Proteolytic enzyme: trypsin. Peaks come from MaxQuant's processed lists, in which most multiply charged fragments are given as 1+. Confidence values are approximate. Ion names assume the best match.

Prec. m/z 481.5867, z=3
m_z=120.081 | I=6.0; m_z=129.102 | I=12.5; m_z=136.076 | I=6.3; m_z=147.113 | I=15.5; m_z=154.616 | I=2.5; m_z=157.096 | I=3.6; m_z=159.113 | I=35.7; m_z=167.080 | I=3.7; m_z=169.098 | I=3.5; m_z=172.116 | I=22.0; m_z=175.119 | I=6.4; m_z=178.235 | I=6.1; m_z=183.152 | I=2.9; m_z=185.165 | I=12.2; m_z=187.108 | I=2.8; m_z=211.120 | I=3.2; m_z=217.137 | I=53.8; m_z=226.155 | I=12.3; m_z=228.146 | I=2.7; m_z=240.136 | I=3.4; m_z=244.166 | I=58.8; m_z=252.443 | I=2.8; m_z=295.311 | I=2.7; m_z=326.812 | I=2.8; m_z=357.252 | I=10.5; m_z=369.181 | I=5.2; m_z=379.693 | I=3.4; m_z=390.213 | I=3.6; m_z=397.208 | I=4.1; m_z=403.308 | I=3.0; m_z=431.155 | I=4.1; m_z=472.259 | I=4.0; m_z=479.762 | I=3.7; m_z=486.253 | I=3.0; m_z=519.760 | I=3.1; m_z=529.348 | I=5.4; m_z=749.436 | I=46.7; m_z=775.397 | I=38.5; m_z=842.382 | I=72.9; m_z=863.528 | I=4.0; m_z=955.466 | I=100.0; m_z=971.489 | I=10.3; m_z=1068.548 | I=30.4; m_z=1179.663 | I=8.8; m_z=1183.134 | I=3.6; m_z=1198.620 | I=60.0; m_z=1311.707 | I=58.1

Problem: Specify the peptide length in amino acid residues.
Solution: Residue count: 12.

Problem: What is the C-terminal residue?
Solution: K, that is, lysine.

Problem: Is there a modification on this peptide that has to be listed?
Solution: No.

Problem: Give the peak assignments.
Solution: 147.11 is y1 | 244.17 is y2 | 357.25 is y3 | 486.25 is y8++ | 1198.62 is y10 | 1311.71 is y11 | 971.49 is b8 | 129.10 is y1-H2O | 226.16 is y2-H2O | 217.14 is a2

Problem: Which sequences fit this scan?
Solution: MIARPWTDDLPK
Confidence: firm

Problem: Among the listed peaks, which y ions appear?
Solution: y1, y2, y3, y8, y10 and y11.

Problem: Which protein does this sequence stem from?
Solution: TGF-beta-activated kinase 1 and MAP3K7-binding protein 1-like (LOC118270707, A0A9R0EXL1, Spodoptera frugiperda), residues 1 to 12; number of other genes with the same peptide: 2.

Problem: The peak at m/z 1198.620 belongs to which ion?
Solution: That peak, m/z 1198.620, is y10: the last 10 residues (ARPWTDDLPK), charge 1+.